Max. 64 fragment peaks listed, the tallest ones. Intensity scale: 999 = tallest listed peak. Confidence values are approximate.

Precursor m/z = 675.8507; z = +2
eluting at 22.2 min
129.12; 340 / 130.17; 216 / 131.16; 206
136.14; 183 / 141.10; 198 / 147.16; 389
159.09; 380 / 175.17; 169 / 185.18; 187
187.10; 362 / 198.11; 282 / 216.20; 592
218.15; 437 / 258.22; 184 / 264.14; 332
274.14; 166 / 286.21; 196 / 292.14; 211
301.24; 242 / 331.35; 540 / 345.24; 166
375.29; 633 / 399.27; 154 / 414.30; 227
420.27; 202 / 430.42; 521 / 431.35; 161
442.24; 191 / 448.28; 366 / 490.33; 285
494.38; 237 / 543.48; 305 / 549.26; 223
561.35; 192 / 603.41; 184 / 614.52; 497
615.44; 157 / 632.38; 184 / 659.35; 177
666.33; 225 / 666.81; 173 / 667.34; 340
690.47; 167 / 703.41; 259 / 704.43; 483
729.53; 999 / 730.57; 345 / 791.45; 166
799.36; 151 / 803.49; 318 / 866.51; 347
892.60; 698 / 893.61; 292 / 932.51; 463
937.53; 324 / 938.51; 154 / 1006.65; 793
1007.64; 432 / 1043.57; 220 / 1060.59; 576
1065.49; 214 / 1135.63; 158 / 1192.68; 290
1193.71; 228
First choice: ASGENYDAIVLAK 99%
Molecular formula: C59H95N15O21; Error: +3.1 ppm; Measured neutral mass: 1349.687 Da; Residues the ladder does not order: A1-S2
Explained peaks: 147.16 y1, 218.15 y2, 331.35 y3, 430.42 y4, 543.48 y5, 614.52 y6, 729.53 y7, 892.60 y8, 1006.65 y9, 1135.63 y10, 1192.68 y11, 159.09 b2, 216.20 b3, 345.24 b4, 129.12 y1-H2O, 141.10 b2-H2O, 198.11 b3-H2O, 442.24 b5-NH3, 791.45 b8-NH3, 666.81 parent-H2O 2+, 136.14 imm. Y, 431.35 y4 M+1, 615.44 y6 M+1, 730.57 y7 M+1, 893.61 y8 M+1, 1007.64 y9 M+1, 1193.71 y11 M+1

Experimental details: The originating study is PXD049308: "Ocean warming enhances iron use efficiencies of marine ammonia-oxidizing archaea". Derived from Nitrosopumilus maritimus SCM1. Conditions of this sample: strain: SCM1; material: whole cells; medium: trace metal clean medium with 1 mM ammonia. Digestion enzyme: trypsin. Spectrometer: Orbitrap Fusion. Fragment tolerance: 0.5 m/z.